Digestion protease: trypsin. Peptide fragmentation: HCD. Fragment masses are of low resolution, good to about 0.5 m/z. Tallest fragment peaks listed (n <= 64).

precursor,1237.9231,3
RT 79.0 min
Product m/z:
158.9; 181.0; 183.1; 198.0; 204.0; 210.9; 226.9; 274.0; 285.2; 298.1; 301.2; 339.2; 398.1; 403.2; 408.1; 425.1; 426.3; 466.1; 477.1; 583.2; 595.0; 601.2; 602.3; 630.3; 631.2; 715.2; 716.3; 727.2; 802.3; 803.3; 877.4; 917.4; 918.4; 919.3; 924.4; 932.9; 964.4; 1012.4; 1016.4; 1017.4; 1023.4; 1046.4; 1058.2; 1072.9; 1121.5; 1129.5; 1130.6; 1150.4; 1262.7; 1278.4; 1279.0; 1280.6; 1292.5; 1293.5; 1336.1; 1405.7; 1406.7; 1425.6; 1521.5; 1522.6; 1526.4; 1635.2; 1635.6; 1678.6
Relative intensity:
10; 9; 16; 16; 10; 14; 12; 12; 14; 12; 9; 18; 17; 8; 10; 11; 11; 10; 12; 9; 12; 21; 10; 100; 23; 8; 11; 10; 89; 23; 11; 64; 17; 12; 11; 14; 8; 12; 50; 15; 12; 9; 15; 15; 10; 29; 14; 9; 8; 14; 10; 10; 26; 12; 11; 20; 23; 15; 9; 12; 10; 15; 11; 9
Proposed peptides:
#1 GTGLNPLQFDNPAELHVDDTGDIYIVDGDGGLNNR | 90%
Modified residues: none; Monoisotopic mass: 3710.7449 Da; Error: +0.7 ppm; Intensity explained: 48%; Bonds covered: 12 of 34; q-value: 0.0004; Residues whose order the peaks leave open: G1-T2, G3-N5, P6-N11, P12-L15, H16-D19, T20-D22, Y24-I25, G28-D29, G30-L32, N33-R35
Ion assignments: 403.2 is y3, 630.3 is y6, 802.3 is y8, 917.4 is y9, 1016.4 is y10, 1292.5 is y12, 1405.7 is y13, 1678.6 is y16, 1072.9 is y20++, 1278.4 is y24++, 1635.2 is y30++, 158.9 is b2, 198.0 is b3-H2O, 425.1 is b5-H2O, 631.2 is y6 13C, 803.3 is y8 13C, 918.4 is y9 13C, 1293.5 is y12 13C